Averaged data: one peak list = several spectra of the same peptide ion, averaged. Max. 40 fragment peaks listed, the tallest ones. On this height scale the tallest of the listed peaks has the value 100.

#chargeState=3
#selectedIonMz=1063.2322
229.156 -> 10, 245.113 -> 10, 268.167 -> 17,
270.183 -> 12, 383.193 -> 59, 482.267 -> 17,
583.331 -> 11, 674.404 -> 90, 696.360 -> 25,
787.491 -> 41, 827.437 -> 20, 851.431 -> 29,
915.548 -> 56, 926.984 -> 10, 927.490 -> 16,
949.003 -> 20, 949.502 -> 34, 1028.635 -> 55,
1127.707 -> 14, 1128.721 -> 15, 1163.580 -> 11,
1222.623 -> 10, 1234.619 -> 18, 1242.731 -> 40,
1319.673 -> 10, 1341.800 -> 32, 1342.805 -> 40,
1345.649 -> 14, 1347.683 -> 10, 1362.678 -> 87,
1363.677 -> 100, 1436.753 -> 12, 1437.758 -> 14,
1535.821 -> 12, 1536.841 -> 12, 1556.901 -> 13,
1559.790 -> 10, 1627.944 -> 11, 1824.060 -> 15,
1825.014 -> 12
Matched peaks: {"674.404": "y6", "787.491": "y7 +L", "915.548": "y8 +Q", "1028.635": "y9 +I", "1127.707": "y10 +V", "1242.731": "y11 +D", "1341.800": "y12 +V", "268.167": "int(PVA)", "383.193": "int(PVAD)", "482.267": "int(PVADV)", "1128.721": "y10 isotope", "1342.805": "y12 isotope"}
Best hit: IITD(mmts)VHEPSQAQPVADVVDVIQLPAFLAR (confidence 90%)
Chemical formula: C143H231N37O43S | Calculated monoisotopic mass: 3186.6747 Da | Share of listed intensity explained: 46% | Bonds covered: 7 of 28 | Species: Escherichia coli

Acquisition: Biological source: Escherichia coli. Fragmentation type: HCD.